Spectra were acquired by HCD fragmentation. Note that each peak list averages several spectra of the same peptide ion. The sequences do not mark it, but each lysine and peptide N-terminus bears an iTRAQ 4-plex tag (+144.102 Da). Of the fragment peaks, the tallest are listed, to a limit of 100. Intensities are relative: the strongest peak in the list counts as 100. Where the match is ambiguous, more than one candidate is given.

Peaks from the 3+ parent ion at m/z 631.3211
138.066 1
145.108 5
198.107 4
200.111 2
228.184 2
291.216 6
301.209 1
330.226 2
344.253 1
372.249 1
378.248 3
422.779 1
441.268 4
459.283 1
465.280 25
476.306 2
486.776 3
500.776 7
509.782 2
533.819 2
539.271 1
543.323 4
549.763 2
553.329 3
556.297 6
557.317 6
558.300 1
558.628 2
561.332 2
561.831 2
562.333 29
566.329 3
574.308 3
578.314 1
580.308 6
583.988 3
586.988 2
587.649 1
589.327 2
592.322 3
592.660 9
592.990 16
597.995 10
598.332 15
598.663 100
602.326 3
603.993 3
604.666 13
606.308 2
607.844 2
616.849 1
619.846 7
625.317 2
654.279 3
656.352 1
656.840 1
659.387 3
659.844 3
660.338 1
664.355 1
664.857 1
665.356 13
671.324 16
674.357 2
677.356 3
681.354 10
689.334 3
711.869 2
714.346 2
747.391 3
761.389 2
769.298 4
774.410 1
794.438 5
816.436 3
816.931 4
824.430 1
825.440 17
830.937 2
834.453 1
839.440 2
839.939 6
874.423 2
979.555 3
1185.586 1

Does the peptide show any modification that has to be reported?
Yep: phosphorylation on S3.

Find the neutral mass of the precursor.
Using (m/z − 1.00728) × 3, the mass is 1890.941 Da.

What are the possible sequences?
RAS(ph)DDGKLTDSSK 0.99

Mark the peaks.
| m/z | ion |
|---|---|
| 145.108 | cleaved tag |
| 291.216 | y(1) |
| 301.209 | b(1) |
| 330.226 | internal GK |
| 344.253 | a(2) |
| 372.249 | b(2) |
| 378.248 | y(2) |
| 441.268 | b(3)-98 |
| 465.280 | y(3) |
| 500.776 | b(7)-98(2+) |
| 533.819 | y(7)(2+) |
| 549.763 | b(7)(2+) |
| 553.329 | y(8)-18(2+) |
| 556.297 | b(4)-98 |
| 557.317 | b(8)-98(2+) |
| 562.333 | y(8)(2+) |
| 580.308 | y(4) |
| 598.663 | parent-98(3+) |
| 606.308 | b(8)(2+) |
| 607.844 | b(9)-98(2+) |
| 619.846 | y(9)(2+) |
| 625.317 | parent-18(3+) |
| 654.279 | b(4) |
| 665.356 | b(10)-98(2+) |
| 671.324 | b(5)-98 |
| 677.356 | y(10)(2+) |
| 681.354 | y(5) |
| 711.869 | y(11)-98(2+) |
| 714.346 | b(10)(2+) |
| 747.391 | y(12)-98(2+) |
| 769.298 | b(5) |
| 794.438 | y(6) |

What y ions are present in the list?
y1, y2, y3, y4, y5, y6, y7, y8, y9 and y10.

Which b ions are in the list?
b1, b2, b4, b5, b7, b8 and b10.

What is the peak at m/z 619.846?
For m/z 619.846, the assignment is y(9)(2+): the last 9 residues (DGKLTDSSK), charge 2+.

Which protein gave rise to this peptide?
RAF proto-oncogene serine/threonine-protein kinase (Raf1, Q99N57), residues 41 to 53.